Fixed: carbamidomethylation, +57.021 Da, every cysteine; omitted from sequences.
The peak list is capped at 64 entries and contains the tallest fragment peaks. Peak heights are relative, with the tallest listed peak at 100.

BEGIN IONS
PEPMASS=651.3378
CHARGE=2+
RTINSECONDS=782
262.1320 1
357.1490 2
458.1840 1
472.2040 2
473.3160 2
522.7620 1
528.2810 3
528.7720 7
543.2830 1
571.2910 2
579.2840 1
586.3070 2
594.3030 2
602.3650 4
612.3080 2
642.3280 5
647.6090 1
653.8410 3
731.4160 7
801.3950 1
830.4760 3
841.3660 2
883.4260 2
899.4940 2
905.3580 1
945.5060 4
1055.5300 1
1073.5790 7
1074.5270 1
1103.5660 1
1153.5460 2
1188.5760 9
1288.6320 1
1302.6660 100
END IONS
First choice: IDQN[Deamidated]VEELKGR
Conf.: 98%
PTMs: deamidation on N4
Calculated monoisotopic mass: 1300.6623 Da
Error: -1.0 ppm
Backbone bonds with an ion: 7 of 10
Species: Homo sapiens
Marked peaks: [(1188.58, "y10"), (528.77, "y9-NH3^2"), (1073.58, "y9"), (731.42, "y6"), (642.33, "prec-H2O^2"), (945.51, "y8"), (602.37, "y5"), (528.28, "y9-H2O^2"), (830.48, "y7"), (473.32, "y4"), (472.20, "b4"), (1055.53, "y9-H2O")]

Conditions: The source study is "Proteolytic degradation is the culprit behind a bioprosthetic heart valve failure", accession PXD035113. Species of origin: Homo sapiens. The digestion used trypsin. Which instrument? maXis.